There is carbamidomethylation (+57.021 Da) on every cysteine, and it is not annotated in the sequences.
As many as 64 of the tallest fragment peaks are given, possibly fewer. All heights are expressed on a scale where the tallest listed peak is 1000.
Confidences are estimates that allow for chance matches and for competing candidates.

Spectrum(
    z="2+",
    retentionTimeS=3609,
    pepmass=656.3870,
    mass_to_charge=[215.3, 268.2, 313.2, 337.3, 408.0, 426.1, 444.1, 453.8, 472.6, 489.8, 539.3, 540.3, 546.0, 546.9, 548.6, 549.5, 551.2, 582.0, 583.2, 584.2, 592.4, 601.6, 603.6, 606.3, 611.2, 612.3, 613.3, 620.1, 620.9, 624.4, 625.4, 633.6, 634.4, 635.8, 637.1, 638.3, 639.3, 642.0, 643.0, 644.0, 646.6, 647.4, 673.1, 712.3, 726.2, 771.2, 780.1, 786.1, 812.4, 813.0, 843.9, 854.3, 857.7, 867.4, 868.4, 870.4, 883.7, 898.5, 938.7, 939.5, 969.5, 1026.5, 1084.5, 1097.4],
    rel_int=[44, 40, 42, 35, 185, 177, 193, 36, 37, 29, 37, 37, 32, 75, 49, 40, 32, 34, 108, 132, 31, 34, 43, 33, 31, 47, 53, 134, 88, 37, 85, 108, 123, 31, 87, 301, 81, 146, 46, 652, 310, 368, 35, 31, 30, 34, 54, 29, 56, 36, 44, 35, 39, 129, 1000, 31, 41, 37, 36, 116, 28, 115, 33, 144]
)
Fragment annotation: y5 = 551.2; y8 = 868.4; y9 = 939.5; y10 = 1026.5; y11 = 1097.4; b5 = 444.1; b5-H2O = 426.1; p-H2O++ = 647.4
Ranking:
1. LTASAPGYLAITK[Label:13C(6)] (confident, 98%)
Formula: C54[13C]6H100N14O18
Theoretical neutral mass: 1310.7541 Da
Mass error: +4.0 ppm
Cleavages seen: 5 of 12
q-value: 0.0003
Source protein: Carboxypeptidase E (Cpe, Q00493)
Protein positions: 421-433
Protein's organism: Mus musculus
Observed mass: 1310.759 Da

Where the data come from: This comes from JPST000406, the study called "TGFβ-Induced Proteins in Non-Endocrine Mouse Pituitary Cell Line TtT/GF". Sample origin: Mus musculus. Experimental condition: strain: TtT/GF; material: cultured cells; silac mix: vehicle (light) and SB431542 TGFβ receptor I inhibitor (heavy); fraction: fraction 22. The proteins had been digested by trypsin. Instrument for these spectra: LTQ Orbitrap. The fragment scans are low resolution (about ±0.5 m/z).